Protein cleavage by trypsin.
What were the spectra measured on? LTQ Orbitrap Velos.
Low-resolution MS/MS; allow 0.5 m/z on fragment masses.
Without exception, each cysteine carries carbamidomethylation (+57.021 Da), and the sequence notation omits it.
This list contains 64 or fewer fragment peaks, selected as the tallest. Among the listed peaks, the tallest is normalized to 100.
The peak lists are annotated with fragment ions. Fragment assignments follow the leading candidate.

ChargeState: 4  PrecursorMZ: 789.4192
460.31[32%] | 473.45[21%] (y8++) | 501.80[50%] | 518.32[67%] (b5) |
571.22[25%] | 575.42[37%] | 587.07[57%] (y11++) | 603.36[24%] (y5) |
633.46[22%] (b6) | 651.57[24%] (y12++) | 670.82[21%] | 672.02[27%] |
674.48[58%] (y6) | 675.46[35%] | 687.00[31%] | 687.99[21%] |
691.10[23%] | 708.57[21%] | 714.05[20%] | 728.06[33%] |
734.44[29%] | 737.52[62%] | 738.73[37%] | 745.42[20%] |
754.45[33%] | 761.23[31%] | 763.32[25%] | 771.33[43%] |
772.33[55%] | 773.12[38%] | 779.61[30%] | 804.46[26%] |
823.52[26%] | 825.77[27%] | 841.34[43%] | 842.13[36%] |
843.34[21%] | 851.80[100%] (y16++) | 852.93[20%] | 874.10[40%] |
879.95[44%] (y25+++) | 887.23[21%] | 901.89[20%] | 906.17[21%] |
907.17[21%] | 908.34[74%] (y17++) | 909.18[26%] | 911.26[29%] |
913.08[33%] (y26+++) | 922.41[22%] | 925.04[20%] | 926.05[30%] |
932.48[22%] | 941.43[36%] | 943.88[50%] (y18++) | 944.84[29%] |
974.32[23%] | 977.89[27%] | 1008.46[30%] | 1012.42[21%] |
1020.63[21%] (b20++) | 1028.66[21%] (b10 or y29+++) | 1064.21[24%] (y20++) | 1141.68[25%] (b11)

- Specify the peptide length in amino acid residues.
  Number of residues: 30.

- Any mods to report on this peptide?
  Nope.

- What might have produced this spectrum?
  1. ATFVVDPQGIIQAIEVTAEGIGRDASDLLR - confident

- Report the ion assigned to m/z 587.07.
  The ion at m/z 587.07 is y11++, corresponding to the last 11 residues (GIGRDASDLLR), charge 2+.

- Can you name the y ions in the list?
  y5, y6, y8, y11, y12, y16, y17, y18, y20, y25 and y26.